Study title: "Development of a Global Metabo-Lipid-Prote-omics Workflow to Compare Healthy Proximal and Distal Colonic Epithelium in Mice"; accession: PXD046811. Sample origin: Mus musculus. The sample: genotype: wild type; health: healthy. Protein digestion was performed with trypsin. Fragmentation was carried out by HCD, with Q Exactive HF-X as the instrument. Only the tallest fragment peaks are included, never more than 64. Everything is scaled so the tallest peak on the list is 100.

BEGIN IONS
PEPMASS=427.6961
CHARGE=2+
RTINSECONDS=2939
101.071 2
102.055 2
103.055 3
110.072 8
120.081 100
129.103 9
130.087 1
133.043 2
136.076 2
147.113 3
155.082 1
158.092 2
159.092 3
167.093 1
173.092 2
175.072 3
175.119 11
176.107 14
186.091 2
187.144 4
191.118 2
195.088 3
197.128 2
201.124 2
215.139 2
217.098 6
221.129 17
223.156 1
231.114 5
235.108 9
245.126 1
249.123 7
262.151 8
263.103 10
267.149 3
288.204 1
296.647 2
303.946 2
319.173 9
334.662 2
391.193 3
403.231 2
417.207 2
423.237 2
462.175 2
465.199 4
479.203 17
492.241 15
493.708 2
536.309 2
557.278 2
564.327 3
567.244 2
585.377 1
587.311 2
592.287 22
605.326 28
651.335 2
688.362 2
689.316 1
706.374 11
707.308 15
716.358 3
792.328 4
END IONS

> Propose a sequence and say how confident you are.
FDLC[+57.0215]GSR (0.99)

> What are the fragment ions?
F immonium = 120.081 | C(cam) immonium = 133.043 | y1-NH3+ = 158.092 | y1+ = 175.119 | a2+ = 235.108 | y2-NH3+ = 245.126 | y2+ = 262.151 | b2+ = 263.103 | y5++ = 296.647 | y3+ = 319.173 | y4-NH3+ = 462.175 | y4+ = 479.203 | y5+ = 592.287 | y6+ = 707.308

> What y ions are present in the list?
y1, y2, y3, y4, y5 and y6.

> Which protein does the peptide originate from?
Kelch repeat and BTB domain-containing protein 11 (Kbtbd11, Q8BNW9), residues 511 to 517.

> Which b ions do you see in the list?
b2.

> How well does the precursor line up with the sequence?
Computed m/z 427.6949, giving +2.8 ppm error.